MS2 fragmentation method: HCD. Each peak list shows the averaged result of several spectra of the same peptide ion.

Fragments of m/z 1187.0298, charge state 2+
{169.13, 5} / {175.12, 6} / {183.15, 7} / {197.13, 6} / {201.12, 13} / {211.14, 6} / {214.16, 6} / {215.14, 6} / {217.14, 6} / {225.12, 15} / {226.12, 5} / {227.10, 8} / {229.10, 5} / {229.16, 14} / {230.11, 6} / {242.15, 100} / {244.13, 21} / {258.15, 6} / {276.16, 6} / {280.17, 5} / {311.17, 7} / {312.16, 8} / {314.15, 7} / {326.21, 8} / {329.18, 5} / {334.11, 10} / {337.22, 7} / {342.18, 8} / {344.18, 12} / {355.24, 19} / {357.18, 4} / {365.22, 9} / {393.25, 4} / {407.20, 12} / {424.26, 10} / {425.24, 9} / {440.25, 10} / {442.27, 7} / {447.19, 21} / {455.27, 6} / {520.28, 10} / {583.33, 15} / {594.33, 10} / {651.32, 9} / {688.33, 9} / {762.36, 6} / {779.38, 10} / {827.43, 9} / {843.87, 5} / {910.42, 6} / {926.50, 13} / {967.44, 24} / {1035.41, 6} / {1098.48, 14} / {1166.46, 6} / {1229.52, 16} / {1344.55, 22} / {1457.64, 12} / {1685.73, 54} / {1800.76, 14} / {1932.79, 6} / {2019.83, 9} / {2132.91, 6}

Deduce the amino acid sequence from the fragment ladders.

The uncharged mass of the precursor at m/z 1187.0298 (2+) is 2372.045 Da.

For the y series, read from the C-terminus and start from water plus a proton (19.018):
y2 276.16: +257.14 = possibly E + K, or R + T (order not shown)
y3 407.20: +131.04 = M
y4 520.28: +113.08 = L/I
y5 651.32: +131.04 = M
y6 779.38: +128.06 = Q
y7 910.42: +131.04 = M
y8 967.44: +57.02 = G
y9 1098.48: +131.04 = M
y10 1229.52: +131.04 = M
y11 1344.55: +115.03 = D
y12 1457.64: +113.09 = L/I
y14 1685.73: +228.09 = possibly M + P, or N + N (order not shown)
y15 1800.76: +115.03 = D
Delta mass, final y ion to intact peptide (MH+): 572.29 = a gap, left open

Here is the b series, read from the N-terminus and starting from a proton (1.007):
b2 242.15: +241.14 = possibly L/I + Q (order not shown)
b3 355.24: +113.09 = L/I
b4 442.27: +87.03 = S
b6 688.33: +246.06 = possibly D + M (order not shown)

The complement of y 1800.76 lies 131.03 from b 442.27: M

Combined: [241.14 Da]LSMD[228.09 Da]LDMMGMQMLM[257.14 Da]. These steps give only the mass of each gap. Read L as L or I.

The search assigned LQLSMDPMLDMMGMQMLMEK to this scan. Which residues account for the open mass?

241.14 Da is LQ, whose residues add up to 241.143.
228.09 Da is PM, whose residues add up to 228.093.
257.14 Da is EK, whose residues add up to 257.138.
Total: 2372.045 Da calculated, 2372.045 Da from the precursor.

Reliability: 99%
Peak labels: 276.16 is y2, 407.20 is y3, 520.28 is y4, 651.32 is y5, 779.38 is y6, 910.42 is y7, 967.44 is y8, 1098.48 is y9, 1229.52 is y10, 1344.55 is y11, 1457.64 is y12, 1685.73 is y14, 1800.76 is y15, 242.15 is b2, 355.24 is b3, 442.27 is b4, 688.33 is b6, 258.15 is y2-18, 762.36 is y6-17, 225.12 is b2-17, 337.22 is b3-18, 424.26 is b4-18, 425.24 is b4-17, 214.16 is a2, 201.12 is LS internal, 229.10 is PM internal, 311.17 is QLS-18 internal, 329.18 is QLS internal, 334.11 is SMD internal, 342.18 is PML internal, 447.19 is LSMD internal